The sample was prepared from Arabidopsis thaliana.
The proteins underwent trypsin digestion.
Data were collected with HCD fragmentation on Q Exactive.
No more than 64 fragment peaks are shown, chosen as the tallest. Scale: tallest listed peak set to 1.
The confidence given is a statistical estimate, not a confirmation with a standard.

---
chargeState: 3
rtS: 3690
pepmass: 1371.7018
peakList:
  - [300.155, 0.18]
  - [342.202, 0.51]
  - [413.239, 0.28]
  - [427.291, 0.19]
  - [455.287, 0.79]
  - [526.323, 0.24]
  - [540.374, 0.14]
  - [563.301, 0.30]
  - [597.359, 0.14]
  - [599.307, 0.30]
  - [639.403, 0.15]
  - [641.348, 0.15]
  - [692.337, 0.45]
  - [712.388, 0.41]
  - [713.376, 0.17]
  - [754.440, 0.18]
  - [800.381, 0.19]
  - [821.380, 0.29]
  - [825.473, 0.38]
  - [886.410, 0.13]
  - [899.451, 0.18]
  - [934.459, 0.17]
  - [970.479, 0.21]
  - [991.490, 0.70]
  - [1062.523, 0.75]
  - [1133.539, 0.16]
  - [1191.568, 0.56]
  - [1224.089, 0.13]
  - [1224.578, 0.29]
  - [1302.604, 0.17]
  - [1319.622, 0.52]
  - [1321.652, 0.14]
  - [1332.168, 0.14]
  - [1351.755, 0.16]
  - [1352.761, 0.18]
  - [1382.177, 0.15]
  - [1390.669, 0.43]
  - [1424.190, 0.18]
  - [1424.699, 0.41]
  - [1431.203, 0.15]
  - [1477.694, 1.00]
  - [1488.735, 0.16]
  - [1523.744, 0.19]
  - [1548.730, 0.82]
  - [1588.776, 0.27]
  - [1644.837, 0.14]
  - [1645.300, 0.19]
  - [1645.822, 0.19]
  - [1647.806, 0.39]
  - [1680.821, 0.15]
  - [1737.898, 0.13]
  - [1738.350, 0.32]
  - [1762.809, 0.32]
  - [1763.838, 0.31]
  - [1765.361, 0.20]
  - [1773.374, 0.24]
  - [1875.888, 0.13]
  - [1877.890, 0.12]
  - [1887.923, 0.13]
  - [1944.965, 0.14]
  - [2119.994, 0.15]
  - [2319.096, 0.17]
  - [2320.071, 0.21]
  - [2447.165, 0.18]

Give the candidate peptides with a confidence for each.
1) ILLDIADALEANVTTIKAENELDVASAQEAGLEESMVAR [0.98]

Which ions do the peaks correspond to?
m/z 1477.694: y14
m/z 1548.730: y15
m/z 455.287: b4
m/z 1062.523: y10
m/z 991.490: y9
m/z 1191.568: y11
m/z 1319.622: y12
m/z 342.202: internal-LLD
m/z 692.337: y6
m/z 1390.669: y13
m/z 1647.806: y16
m/z 825.473: b8
m/z 1762.809: y17
m/z 563.301: y5
m/z 821.380: y7
m/z 413.239: internal-LDIA
m/z 1773.374: y34²⁺
m/z 427.291: a4
m/z 1523.744: y29²⁺
m/z 2447.165: y23
m/z 1352.761: b13+i
m/z 754.440: b7
m/z 300.155: internal-DIA
m/z 1302.604: y12-NH3
m/z 934.459: y8
m/z 2319.096: y22
m/z 1351.755: b13
m/z 639.403: b6
m/z 1431.203: y27²⁺
m/z 1644.837: y31²⁺
m/z 1224.089: y23²⁺
m/z 1875.888: y18

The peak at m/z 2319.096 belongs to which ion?
At m/z 2319.096 the ion is y22, which denotes the last 22 residues (AENELDVASAQEAGLEESMVAR), charge 1+.

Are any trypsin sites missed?
1, after K17.

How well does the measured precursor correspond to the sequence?
The calculated value is m/z 1371.7018, and the resulting error is 0.0 ppm.